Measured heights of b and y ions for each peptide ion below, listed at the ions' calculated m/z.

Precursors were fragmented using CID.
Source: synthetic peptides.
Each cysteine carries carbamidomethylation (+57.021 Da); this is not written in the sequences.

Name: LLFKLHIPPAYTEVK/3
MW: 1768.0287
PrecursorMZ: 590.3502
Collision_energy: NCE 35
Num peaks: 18
227.1754 5 b2
246.1812 5 y2
374.2438 2 b3
376.7445 1 b6 2+
404.2160 2 y7 2+
433.2866 5 b7 2+
452.7424 100 y8 2+
481.8129 2 b8 2+
509.2844 2 y9 2+
639.3348 6 y5
698.4034 1 y12 2+
752.4818 6 b6
762.4347 9 b13 2+
771.9376 13 y13 2+
807.4247 14 y7
828.4796 2 y14 2+
865.5658 38 b7
904.4775 14 y8

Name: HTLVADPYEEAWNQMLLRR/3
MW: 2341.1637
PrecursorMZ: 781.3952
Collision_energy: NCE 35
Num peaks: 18
239.1139 2 b2
451.2664 2 b4
522.3035 1 b5
594.3270 4 y9 2+
637.3304 6 b6
658.8483 4 y10 2+
688.4286 1 y5
706.8277 2 b12 2+
723.3695 1 y11 2+
734.3832 2 b7
763.8492 12 b13 2+
853.4276 100 y13 2+
910.9410 3 y14 2+
946.4596 20 y15 2+
995.9938 22 y16 2+
1052.5359 47 y17 2+
1084.5333 1 b18 2+
1103.0597 21 y18 2+

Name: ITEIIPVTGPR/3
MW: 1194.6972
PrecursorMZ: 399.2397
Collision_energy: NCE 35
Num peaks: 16
175.1190 7 y1
215.1390 100 b2
272.1717 7 y2
313.6847 45 y6 2+
329.1932 5 y3
344.1816 14 b3
370.2267 9 y7 2+
426.7687 4 y8 2+
430.2408 20 y4
457.2657 50 b4
491.2900 34 y9 2+
529.3093 2 y5
541.8138 7 y10 2+
570.3497 39 b5
626.3621 11 y6
667.4025 7 b6